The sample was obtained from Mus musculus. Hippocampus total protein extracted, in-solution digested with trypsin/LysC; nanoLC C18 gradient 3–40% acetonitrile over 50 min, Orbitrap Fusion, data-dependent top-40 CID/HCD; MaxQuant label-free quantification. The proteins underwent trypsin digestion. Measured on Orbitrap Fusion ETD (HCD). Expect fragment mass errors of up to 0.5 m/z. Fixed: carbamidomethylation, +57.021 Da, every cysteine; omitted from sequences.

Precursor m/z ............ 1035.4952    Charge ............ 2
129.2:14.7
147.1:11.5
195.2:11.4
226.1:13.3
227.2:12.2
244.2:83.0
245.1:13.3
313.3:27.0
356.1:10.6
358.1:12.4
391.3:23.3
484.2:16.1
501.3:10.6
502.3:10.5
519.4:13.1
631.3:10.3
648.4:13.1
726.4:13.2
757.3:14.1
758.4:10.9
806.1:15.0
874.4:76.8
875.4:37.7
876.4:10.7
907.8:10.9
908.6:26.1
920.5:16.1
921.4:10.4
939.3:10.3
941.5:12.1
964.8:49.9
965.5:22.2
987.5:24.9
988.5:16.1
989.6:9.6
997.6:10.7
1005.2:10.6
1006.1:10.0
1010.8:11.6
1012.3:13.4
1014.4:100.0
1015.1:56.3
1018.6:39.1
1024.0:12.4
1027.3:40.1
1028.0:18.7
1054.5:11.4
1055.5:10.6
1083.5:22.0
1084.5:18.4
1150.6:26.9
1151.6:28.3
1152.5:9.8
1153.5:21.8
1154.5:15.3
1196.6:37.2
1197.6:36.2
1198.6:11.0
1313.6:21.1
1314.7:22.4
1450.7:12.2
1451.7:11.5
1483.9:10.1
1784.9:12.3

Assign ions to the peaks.
129.2 -> y1-H2O, 147.1 -> y1, 226.1 -> y2-H2O, 244.2 -> y2, 313.3 -> b3, 391.3 -> y3, 501.3 -> y4-H2O, 519.4 -> y4, 631.3 -> y5-NH3, 648.4 -> y5, 757.3 -> b6, 806.1 -> y12^2, 874.4 -> y7, 875.4 -> y7+i, 920.5 -> b7, 921.4 -> b7+i, 964.8 -> y15^2, 987.5 -> y8, 988.5 -> y8+i, 1027.3 -> precursor-NH3^2, 1083.5 -> b8, 1084.5 -> b8+i, 1150.6 -> y9, 1196.6 -> b9, 1313.6 -> y10, 1450.7 -> y11, 1451.7 -> y11+i

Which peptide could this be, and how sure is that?
(carb)-VLGFCHYYLPEEQFPK
Confidence: 0.85

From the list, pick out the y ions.
y1, y2, y3, y4, y5, y7, y8, y9, y10, y11, y12 and y15.